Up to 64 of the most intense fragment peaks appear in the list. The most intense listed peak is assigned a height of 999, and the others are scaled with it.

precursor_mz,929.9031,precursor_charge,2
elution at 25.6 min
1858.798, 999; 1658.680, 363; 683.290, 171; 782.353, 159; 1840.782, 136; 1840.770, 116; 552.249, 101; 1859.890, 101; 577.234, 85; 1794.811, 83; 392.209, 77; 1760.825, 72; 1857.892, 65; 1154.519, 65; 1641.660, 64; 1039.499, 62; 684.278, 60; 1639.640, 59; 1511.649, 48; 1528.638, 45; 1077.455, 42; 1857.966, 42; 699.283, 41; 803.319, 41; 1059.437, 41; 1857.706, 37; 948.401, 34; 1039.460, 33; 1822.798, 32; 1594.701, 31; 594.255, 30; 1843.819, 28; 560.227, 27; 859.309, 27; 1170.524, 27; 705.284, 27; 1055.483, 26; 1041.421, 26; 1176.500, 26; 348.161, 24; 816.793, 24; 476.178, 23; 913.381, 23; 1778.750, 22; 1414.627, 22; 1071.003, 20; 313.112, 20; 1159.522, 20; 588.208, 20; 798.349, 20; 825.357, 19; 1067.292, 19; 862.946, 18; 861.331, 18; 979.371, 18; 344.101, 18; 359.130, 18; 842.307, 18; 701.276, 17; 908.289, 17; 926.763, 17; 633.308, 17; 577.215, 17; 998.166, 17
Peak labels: 392.209 y4+, 552.249 y5+, 683.290 y6+, 782.353 y7+, 1039.499 y10+, 1154.519 y11+, 1511.649 y14+, 1658.680 y15+, 348.161 b3+, 577.234 b5+, 705.284 b6+, 1077.455 b10+, 1176.500 b11+, 1641.660 y15-NH3+, 859.309 b8-H2O+, 1059.437 b10-H2O+, 1858.798 parent+
Peptide call: TVM(+15.99)NDQDGTVVMC(+57.02)GSTK
Est. probability: 0.99
Modified residues: oxidation on M3 and carbamidomethylation on C13
Chemical formula: C72H123N21O30S3
Error: +0.5 ppm
Share of listed intensity explained: 59%
Bonds covered: 9 of 16
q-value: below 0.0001
Residues whose order the peaks leave open: T1-V2, N4-D5, G8-V10, G14-K17

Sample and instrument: Source species: Chryseobacterium nematophagum. The digestion used trypsin. Instrument: timsTOF HT.